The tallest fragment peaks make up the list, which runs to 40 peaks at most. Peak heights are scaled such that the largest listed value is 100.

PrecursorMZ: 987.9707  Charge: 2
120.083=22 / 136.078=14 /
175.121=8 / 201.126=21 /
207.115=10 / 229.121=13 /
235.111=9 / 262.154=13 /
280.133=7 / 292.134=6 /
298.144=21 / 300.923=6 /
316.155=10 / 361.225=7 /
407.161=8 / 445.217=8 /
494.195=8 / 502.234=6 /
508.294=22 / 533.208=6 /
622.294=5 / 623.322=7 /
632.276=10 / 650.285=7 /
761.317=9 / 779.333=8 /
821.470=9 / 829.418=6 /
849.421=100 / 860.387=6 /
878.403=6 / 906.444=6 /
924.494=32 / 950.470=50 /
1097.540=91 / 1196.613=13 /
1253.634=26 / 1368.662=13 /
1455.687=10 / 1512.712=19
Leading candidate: EVSFGSDGVFTPEDFVSR
ID confidence: 0.99
Error: +13.2 ppm | Matched intensity: 82% | Bonds covered: 15 of 17 | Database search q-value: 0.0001 | Measured neutral mass: 1973.927 Da | Residues whose order the peaks leave open: E1-V2, P12-E13
Annotated peaks: 175.121 y1 +R, 262.154 y2 +S, 361.225 y3 +V, 508.294 y4 +F, 623.322 y5 +D, 849.421 y7 +PE, 950.470 y8 +T, 1097.540 y9 +F, 1196.613 y10 +V, 1253.634 y11 +G, 1368.662 y12 +D, 1455.687 y13 +S, 1512.712 y14 +G, 229.121 b2 +EV, 316.155 b3 +S, 779.333 b8, 878.403 b9 +V, 298.144 b3-H2O, 445.217 b4-H2O, 502.234 b5-H2O, 761.317 b8-H2O, 860.387 b9-H2O, 201.126 a2, 207.115 int. SF-CO, 235.111 int. SF, 292.134 int. SFG, 407.161 int. FGSD, 120.083 imm(F)

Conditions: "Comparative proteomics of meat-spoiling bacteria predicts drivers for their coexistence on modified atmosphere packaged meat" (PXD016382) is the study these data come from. Sample conditions: material: bacterial cells; medium: meat simulation medium; time: exponential growth phase. Digested with trypsin. Fragmentation was carried out by HCD, with Q Exactive HF-X as the instrument.